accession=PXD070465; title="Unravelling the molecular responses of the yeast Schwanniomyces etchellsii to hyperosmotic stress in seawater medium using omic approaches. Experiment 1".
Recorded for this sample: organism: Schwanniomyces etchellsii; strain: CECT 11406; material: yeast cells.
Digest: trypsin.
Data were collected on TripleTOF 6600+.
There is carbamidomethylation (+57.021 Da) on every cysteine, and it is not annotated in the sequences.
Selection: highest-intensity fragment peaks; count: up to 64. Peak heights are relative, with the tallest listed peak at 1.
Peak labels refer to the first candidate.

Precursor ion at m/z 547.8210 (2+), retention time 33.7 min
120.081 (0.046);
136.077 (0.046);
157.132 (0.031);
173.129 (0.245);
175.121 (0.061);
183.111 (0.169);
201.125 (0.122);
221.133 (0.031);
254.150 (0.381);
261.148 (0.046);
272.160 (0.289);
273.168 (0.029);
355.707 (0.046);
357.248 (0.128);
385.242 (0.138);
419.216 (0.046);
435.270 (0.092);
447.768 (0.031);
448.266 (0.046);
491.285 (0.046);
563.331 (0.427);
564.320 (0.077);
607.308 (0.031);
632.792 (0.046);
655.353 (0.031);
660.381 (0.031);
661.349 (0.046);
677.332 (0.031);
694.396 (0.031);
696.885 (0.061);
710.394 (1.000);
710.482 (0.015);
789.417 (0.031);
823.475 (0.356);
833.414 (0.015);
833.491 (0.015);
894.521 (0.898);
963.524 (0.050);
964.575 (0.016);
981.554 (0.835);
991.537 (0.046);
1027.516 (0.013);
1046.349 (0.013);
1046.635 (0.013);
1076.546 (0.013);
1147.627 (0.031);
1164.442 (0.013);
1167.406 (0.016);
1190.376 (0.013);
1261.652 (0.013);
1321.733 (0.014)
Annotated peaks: {"Imm-F": 120.081, "a(2)": 173.129, "y(1)": 175.121, "b(2)-H2O": 183.111, "b(2)": 201.125, "b(3)-H2O": 254.150, "b(3)": 272.160, "y(5)++": 355.707, "a(4)": 357.248, "b(4)": 385.242, "y(3)": 435.270, "y(7)++": 447.768, "y(8)++": 491.285, "y(4)": 563.331, "b(6)": 660.381, "y(5)": 710.394, "b(7)-H2O": 789.417, "y(6)": 823.475, "y(7)": 894.521, "y(8)-H2O": 963.524, "y(8)": 981.554}
Likeliest peptide: ISALFQFLR
ID confidence: confident
Explained intensity: 86% | Cleavages seen: 7 of 8 | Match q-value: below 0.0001 | Observed mass: 1093.627 Da | Order not shown by the fragments: F7-L8